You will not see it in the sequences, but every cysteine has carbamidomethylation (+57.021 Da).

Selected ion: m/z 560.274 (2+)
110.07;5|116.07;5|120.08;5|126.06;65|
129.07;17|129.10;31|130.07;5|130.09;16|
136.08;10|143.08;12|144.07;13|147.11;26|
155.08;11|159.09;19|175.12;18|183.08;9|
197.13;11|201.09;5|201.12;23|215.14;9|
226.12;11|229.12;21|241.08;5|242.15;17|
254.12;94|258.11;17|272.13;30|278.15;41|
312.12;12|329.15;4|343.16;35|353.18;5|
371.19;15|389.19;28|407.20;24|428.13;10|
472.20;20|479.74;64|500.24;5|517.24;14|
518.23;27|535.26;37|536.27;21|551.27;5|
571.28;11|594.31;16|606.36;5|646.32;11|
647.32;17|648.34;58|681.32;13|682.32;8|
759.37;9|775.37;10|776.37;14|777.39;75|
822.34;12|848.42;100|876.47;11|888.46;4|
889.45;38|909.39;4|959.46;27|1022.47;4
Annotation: 848.42 y7; 254.12 b2-H2O; 777.39 y6; 479.74 y8-H2O^2; 648.34 y5; 278.15 y2; 535.26 y4; 343.16 b3; 129.10 y1-H2O; 272.13 b2; 389.19 y3-H2O; 518.23 y4-NH3; 959.46 y8-NH3; 147.11 y1; 407.20 y3; 472.20 b4; 242.15 internal IQ; 258.11 internal QE; 130.09 y1-NH3; 371.19 internal EIQ; 517.24 y4-H2O; 144.07 b1; 759.37 y6-H2O; 183.08 internal AE-H2O; 116.07 a1; 551.27 p-H2O^2; 500.24 internal EIQE; 353.18 internal EIQ-H2O; 201.09 internal AE; 329.15 internal QAE
First choice: (ac)-TQAEIQEMK - 99%
PTMs: acetylation on the N-terminus
Molecular formula: C46H78N12O18S
Cleavages seen: 8 of 8
Protein match: Syncoilin (SYNC, Q9H7C4)
Organism: Homo sapiens
Observed mass: 1118.533 Da
Residues the ladder does not order: none

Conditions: Taxonomy: Homo sapiens. Proteins were proteolysed with trypsin. The spectra were recorded with HCD fragmentation.